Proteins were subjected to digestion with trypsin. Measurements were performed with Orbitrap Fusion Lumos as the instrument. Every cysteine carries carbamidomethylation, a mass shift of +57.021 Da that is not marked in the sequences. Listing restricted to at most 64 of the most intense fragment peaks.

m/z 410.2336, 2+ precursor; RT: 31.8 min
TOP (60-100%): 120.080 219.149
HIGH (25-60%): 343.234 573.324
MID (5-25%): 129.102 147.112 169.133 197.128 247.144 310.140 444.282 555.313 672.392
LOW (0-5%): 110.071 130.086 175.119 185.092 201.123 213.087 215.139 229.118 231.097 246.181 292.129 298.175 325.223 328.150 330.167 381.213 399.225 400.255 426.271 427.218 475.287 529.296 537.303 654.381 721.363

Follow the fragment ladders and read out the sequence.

Neutral mass 818.453 Da (precursor m/z 410.2336, 2+).

Reading from the C-terminal end, the y series starts at water plus a proton (19.018):
y1 147.112: +128.094 = K
y2 246.181: +99.069 = V
y3 343.234: +97.053 = P
y4 444.282: +101.048 = T
y5 573.324: +129.042 = E
y6 672.392: +99.068 = V
How far from the last y ion to MH+? 147.07 = F

The sequence assigned to this spectrum is FVETPVK, and its computed mass is 818.454 Da.

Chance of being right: 0.99
Assigned peaks: imm(F) (120.080), y1-H2O (129.102), y1-NH3 (130.086), y1 (147.112), int PV-CO (169.133), int PV (197.128), int VE-CO (201.123), int ET-H2O (213.087), a2 (219.149), int VE (229.118), int ET (231.097), y2 (246.181), b2 (247.144), int TPV (298.175), int ETP-H2O (310.140), y3-H2O (325.223), int ETP (328.150), int VET (330.167), y3 (343.234), y4-H2O (426.271), int VETP (427.218), y4 (444.282), y5-H2O (555.313), y5 (573.324), y6-H2O (654.381), y6 (672.392)